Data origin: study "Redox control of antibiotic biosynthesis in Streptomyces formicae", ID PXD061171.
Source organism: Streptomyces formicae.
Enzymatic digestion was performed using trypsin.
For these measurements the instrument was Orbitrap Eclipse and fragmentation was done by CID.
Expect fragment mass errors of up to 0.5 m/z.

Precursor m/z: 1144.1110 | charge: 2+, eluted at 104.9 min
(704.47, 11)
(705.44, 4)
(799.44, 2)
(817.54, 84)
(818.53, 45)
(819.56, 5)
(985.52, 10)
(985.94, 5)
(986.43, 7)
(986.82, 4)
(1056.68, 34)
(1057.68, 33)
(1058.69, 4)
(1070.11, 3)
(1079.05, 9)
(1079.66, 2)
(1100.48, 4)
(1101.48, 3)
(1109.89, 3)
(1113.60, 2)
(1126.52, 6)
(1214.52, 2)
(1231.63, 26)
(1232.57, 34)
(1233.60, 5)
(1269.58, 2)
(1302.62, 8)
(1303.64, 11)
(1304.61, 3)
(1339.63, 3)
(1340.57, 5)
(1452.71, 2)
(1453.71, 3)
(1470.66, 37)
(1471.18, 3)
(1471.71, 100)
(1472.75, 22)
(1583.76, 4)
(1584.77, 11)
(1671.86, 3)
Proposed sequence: (+304.21)-AGGTLLPAAPGTETEWLDAL
Match confidence: low, 60%
Runners-up: none of these, low, 40%
Precursor neutral mass: 2286.207 Da
Fragment annotation:
* 1231.63 = y_11
* 1302.62 = y_12
* 1470.66 = y_14
* 1583.76 = y_15
* 704.47 = b_5
* 817.54 = b_6
* 985.52 = b_8
* 1056.68 = b_9
* 1452.71 = y_14-H2O
* 799.44 = b_6-H2O
* 705.44 = b_5 iso1
* 818.53 = b_6 iso1